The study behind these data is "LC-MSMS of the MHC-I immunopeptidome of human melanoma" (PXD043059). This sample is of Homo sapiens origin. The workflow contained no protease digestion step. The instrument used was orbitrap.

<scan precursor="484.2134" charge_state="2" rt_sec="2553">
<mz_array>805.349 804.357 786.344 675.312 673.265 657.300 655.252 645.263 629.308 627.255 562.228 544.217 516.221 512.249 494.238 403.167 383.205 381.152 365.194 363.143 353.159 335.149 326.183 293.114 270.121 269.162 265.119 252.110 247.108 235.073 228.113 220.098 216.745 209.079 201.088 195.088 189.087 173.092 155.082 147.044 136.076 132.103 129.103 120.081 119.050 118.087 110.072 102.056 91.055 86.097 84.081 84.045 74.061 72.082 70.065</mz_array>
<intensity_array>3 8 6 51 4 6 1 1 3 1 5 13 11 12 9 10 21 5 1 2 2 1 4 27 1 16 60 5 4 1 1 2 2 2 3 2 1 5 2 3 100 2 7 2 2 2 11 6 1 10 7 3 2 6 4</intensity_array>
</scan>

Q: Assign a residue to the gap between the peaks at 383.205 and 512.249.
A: Spacing 129.044 -> glutamate (E), residue mass 129.043.

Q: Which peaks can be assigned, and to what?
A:
84.05,E-H2O immonium
86.10,L/I immonium
102.06,E immonium
110.07,H immonium
132.10,y1
136.08,Y immonium
195.09,internal-GH
252.11,internal-GGH
265.12,a2
269.16,y2
293.11,b2
326.18,y3
365.19,y4-H2O
381.15,internal-EGGH
383.21,y4
494.24,y5-H2O
512.25,y5
657.30,y6-H2O
675.31,y6
786.34,y7-H2O
804.36,y7

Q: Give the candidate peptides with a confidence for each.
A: YEYEGGHI (confident)

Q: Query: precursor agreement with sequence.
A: Computed m/z 484.2114, giving +4.1 ppm error.

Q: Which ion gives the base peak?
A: m/z 136.076, ion Y immonium, the immonium ion of tyrosine.

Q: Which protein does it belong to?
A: M-phase inducer phosphatase 1 (CDC25A, P30304), residues 389 to 396 (other genes whose proteins hold it: 1).